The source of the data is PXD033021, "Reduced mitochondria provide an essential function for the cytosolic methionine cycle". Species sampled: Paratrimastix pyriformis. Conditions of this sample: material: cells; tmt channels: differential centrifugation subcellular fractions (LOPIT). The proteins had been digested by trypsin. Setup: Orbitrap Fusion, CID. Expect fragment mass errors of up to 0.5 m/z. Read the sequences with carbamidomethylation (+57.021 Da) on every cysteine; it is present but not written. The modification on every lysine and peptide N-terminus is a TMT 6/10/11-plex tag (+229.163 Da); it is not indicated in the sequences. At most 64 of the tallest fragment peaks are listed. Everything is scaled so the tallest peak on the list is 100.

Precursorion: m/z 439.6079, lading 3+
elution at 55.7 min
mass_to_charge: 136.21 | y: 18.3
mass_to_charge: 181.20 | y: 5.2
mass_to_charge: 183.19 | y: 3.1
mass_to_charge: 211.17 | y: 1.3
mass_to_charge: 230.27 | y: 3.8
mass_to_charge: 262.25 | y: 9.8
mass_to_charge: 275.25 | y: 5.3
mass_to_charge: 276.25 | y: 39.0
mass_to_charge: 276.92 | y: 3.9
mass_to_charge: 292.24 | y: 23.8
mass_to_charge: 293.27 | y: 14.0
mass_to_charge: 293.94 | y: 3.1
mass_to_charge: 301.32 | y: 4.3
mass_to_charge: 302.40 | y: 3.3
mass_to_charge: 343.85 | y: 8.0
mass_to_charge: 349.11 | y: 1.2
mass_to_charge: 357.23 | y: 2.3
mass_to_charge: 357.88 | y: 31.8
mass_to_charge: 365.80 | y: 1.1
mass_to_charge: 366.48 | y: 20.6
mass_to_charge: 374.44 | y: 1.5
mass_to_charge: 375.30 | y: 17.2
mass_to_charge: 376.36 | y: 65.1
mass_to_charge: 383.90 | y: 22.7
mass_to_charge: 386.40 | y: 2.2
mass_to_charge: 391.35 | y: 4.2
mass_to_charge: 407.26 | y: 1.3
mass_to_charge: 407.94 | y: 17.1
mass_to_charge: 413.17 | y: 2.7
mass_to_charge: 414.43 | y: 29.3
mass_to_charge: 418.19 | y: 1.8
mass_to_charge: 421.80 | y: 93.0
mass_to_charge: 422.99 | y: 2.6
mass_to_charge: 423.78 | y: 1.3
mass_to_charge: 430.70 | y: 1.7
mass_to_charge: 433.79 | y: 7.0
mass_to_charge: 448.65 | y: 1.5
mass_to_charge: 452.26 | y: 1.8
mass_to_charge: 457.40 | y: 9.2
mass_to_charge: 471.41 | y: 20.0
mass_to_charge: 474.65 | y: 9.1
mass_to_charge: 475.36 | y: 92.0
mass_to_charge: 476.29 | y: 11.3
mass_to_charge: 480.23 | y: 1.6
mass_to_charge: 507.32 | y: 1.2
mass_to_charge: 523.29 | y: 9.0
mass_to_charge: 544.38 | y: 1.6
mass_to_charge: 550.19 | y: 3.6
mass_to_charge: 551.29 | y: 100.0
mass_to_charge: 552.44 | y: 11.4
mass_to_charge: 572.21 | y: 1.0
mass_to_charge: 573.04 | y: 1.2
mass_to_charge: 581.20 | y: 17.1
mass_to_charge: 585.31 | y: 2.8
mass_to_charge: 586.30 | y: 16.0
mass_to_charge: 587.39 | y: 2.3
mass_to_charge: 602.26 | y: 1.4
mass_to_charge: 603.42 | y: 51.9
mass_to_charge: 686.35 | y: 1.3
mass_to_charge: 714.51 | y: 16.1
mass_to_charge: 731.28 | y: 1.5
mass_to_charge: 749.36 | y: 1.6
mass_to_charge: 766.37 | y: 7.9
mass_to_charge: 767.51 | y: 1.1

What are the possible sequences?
{"ALHYQVK": 0.99}

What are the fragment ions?
immonium Y at 136.21, b3^2 at 276.25, b1 at 301.32, b4^2 at 357.88, y1 at 376.36, y4^2 at 383.90, a2 at 386.40, b2 at 414.43, b5^2 at 421.80, y2-H2O at 457.40, b6^2 at 471.41, y2 at 475.36, y2+i at 476.29, b3 at 551.29, b3+i at 552.44, y3 at 603.42, b4 at 714.51, y4 at 766.37, y4+i at 767.51